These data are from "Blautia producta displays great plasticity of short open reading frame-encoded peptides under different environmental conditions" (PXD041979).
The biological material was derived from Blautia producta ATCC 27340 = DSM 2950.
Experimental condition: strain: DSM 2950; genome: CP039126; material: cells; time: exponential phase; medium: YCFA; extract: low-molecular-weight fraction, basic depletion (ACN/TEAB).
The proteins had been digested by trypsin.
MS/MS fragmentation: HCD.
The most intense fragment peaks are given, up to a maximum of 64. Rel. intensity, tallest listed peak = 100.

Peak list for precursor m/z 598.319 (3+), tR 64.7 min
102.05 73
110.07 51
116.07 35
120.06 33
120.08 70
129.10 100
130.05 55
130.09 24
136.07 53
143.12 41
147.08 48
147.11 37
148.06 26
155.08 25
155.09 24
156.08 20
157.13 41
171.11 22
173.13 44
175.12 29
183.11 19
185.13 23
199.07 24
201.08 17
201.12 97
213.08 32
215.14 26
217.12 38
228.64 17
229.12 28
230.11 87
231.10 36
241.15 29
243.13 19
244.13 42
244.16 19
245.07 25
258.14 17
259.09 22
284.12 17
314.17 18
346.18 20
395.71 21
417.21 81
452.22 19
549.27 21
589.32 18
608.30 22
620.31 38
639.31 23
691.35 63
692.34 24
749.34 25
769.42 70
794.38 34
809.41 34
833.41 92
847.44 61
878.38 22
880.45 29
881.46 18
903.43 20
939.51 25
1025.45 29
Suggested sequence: HVSPAGAAVGLPM(ox)SDVLR
Chance of being right: 0.90
Modified residues: oxidation on M13; Elemental formula: C77H129N23O24S; Monoisotopic mass: 1791.9302 Da; Bond coverage: 8 of 17; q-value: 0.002; Protein: Phosphoribosylaminoimidazolecarboxamide formyltransferase (GXM18_22855, A0ABX6JDG5); Observed mass: 1791.935 Da
Peak annotations: 110.07 -> Imm-H | 175.12 -> y1 | 346.18 -> b8++ | 395.71 -> b9++ | 417.21 -> y7++ | 549.27 -> b6 | 589.32 -> y5 | 620.31 -> b7 | 691.35 -> b8 | 769.42 -> y7-CH4SO | 833.41 -> y7 | 847.44 -> b10 | 939.51 -> y9-CH4SO